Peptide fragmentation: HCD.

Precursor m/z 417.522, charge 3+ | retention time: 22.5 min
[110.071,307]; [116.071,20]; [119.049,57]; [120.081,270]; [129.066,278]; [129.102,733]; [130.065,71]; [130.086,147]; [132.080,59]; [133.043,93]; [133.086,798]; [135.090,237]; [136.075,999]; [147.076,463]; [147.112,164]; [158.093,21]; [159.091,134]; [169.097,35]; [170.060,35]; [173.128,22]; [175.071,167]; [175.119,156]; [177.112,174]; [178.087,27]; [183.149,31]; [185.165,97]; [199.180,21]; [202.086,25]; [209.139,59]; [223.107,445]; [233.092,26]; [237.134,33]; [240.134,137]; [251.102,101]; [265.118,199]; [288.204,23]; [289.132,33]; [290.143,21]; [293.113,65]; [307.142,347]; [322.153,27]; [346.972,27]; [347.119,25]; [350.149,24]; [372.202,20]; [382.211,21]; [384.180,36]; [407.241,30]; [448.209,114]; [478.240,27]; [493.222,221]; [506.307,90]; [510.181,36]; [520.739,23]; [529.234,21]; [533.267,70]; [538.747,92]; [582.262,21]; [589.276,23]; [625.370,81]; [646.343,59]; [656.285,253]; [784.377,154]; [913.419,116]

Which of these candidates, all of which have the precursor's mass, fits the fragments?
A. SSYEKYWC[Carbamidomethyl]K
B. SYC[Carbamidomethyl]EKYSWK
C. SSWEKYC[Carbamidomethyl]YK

Selected: A, SSYEKYWC[Carbamidomethyl]K. How many b and y ions does each candidate match? 9 for A, 3 for B and 4 for C.

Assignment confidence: 99%
Ions assigned: y1 147.112, y2 307.142, y3 493.222, y4 656.285, y5 784.377, y6 913.419, y7++ 538.747, y8++ 582.262, b2 175.071, y1-H2O 129.102, y1-NH3 130.086, y5-NH3++ 384.180, y6-H2O++ 448.209, b5-H2O++ 289.132, a2 147.076, internal KYW 478.240, internal YWC[Carbamidomethyl] 510.181, imm. C(cam) 133.043, imm. Y 136.075, imm. W 159.091